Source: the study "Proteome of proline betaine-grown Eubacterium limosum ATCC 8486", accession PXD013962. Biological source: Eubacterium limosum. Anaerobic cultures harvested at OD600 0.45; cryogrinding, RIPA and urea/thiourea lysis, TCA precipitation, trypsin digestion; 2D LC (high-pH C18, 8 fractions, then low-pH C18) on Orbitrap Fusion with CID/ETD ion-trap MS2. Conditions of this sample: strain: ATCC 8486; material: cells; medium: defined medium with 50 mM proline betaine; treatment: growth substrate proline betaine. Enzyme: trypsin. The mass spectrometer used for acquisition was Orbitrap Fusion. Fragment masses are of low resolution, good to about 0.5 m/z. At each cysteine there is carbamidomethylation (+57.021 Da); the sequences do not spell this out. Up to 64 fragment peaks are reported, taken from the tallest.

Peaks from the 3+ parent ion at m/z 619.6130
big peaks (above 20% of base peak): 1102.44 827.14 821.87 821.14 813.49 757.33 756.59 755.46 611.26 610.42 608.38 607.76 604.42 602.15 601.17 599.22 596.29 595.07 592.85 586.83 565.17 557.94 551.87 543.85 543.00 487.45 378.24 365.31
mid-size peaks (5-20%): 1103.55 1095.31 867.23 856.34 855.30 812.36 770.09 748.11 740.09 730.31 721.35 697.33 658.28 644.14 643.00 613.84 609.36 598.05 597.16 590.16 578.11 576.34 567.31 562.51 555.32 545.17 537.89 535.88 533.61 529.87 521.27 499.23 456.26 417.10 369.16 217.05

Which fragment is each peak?
y4 417.10, y5 545.17, y6 658.28, y7 755.46, y7++ 378.24, y11++ 643.00, y13++ 757.33, y14++ 821.14, b2 217.05, b6++ 365.31, b8++ 487.45, b9 1102.44, b14++ 827.14, b15++ 855.30, b9++ or b14+++ 551.87, precursor-H2O+++ 613.84, b9 isotope 1103.55

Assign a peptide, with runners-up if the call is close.
SEQNNREDEPLKPDGE
Chance of being right: 99%
Other contenders: none found

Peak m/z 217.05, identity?
m/z 217.05, ion b2, the first 2 residues (SE), charge 1+.

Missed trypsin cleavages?
1, C-terminal to R6.